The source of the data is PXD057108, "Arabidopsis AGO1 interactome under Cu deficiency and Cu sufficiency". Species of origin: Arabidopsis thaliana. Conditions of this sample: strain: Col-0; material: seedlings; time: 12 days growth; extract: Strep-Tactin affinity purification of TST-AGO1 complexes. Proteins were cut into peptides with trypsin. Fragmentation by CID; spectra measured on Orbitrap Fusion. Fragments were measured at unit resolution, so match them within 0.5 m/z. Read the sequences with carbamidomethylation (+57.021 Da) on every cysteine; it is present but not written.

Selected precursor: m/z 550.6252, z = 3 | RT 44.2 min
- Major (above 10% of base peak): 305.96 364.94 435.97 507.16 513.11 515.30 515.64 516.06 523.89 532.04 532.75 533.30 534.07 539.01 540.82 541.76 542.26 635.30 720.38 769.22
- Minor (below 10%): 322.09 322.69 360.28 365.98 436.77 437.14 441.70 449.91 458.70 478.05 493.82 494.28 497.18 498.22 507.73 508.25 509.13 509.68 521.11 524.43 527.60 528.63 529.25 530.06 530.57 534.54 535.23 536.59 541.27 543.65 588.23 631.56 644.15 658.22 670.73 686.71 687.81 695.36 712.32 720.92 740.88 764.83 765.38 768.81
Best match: IPVGKGCGFVQFANR
P(correct): 90%
Molecular formula: C74H116N22O19S
Explained intensity: 18%
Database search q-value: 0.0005
Measured neutral mass: 1648.854 Da
Peak annotations:
513.11,y14^3+
720.38,y13^2+
507.16,y4
769.22,b8
635.30,y5
768.81,y14^2+
712.32,b7